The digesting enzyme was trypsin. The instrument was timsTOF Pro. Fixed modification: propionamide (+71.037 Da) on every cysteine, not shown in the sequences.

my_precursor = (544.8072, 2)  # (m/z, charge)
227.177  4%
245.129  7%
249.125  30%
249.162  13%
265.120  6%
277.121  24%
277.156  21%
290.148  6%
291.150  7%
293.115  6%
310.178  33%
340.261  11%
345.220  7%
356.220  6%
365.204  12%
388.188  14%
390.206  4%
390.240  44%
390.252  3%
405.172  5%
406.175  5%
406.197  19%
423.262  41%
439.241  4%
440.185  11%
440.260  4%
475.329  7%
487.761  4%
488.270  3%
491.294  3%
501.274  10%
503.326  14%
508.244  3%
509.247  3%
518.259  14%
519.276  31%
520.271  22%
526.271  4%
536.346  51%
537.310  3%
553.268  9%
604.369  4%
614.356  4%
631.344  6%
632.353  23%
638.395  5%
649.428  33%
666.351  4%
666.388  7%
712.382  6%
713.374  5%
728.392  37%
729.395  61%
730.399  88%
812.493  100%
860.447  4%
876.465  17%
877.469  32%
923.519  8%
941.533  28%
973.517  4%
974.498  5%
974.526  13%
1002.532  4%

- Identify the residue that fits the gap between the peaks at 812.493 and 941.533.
  A residue mass of 129.043, that of glutamate (E), matches the observed gap of 129.040.

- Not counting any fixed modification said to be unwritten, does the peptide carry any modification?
  Modifications to report: none.

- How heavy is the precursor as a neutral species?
  The expression (m/z − 1.00728) × 2 evaluates to 1087.600 Da.

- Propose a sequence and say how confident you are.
  FEYILLYK
Certainty: confident, 99%

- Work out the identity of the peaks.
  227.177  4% [?]
245.129  7% [?]
249.125  30% [a2]
249.162  13% [?]
265.120  6% [?]
277.121  24% [b2]
277.156  21% [?]
290.148  6% [?]
291.150  7% [?]
293.115  6% [?]
310.178  33% [y2]
340.261  11% [ILL internal]
345.220  7% [?]
356.220  6% [?]
365.204  12% [?]
388.188  14% [EYI-H2O internal]
390.206  4% [?]
390.240  44% [YIL internal]
390.252  3% [?]
405.172  5% [?]
406.175  5% [?]
406.197  19% [EYI internal]
423.262  41% [y3]
439.241  4% [?]
440.185  11% [b3]
440.260  4% [?]
475.329  7% [?]
487.761  4% [?]
488.270  3% [?]
491.294  3% [?]
501.274  10% [?]
503.326  14% [YILL internal]
508.244  3% [?]
509.247  3% [?]
518.259  14% [?]
519.276  31% [?]
520.271  22% [?]
526.271  4% [?]
536.346  51% [y4]
537.310  3% [?]
553.268  9% [b4]
604.369  4% [?]
614.356  4% [?]
631.344  6% [?]
632.353  23% [?]
638.395  5% [?]
649.428  33% [y5]
666.351  4% [b5]
666.388  7% [?]
712.382  6% [?]
713.374  5% [?]
728.392  37% [?]
729.395  61% [?]
730.399  88% [?]
812.493  100% [y6]
860.447  4% [?]
876.465  17% [?]
877.469  32% [?]
923.519  8% [y7-H2O]
941.533  28% [y7]
973.517  4% [?]
974.498  5% [?]
974.526  13% [?]
1002.532  4% [?]

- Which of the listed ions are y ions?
  y2, y3, y4, y5, y6 and y7.

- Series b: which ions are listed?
  b2, b3, b4 and b5.

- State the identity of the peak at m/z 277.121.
  m/z 277.121 is identified as b2, representing the first 2 residues (FE), charge 1+.